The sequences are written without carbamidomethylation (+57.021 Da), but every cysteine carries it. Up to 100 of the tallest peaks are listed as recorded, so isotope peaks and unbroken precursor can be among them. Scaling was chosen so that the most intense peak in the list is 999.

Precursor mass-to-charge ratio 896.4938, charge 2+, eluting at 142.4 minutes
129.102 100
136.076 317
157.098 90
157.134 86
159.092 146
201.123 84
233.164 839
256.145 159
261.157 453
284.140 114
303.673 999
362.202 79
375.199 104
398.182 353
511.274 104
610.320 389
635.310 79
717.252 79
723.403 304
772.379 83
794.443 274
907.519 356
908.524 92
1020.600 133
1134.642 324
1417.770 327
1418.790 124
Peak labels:
362.20,y3
610.32,y5
723.40,y6
794.44,y7
907.52,y8
1020.60,y9
1134.64,y10
1417.77,y12
261.16,b2
375.20,b3
772.38,b6
129.10,y1-H2O
233.16,a2
256.15,PW-CO internal
284.14,PW internal
398.18,NPW internal
159.09,imm. W
908.52,y8 isotope
ID: FINPWNILAITFTNK
Posterior probability: 0.98
Modified residues: none
Molecular formula: C87H130N20O21
Calculated monoisotopic mass: 1790.9719 Da
Mass error: +0.6 ppm
Backbone bonds with an ion: 9 of 14
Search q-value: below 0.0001
Organism: Streptococcus mutans

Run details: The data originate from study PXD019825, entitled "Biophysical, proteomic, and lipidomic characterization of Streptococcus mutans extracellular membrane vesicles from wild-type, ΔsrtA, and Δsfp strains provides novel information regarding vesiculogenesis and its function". Sample species: Streptococcus mutans serotype C. Sample conditions: material: cytoplasmic membrane; medium: Terleckyj defined medium; genotype: wild type. Cleaved with trypsin. Instrument = Q Exactive HF.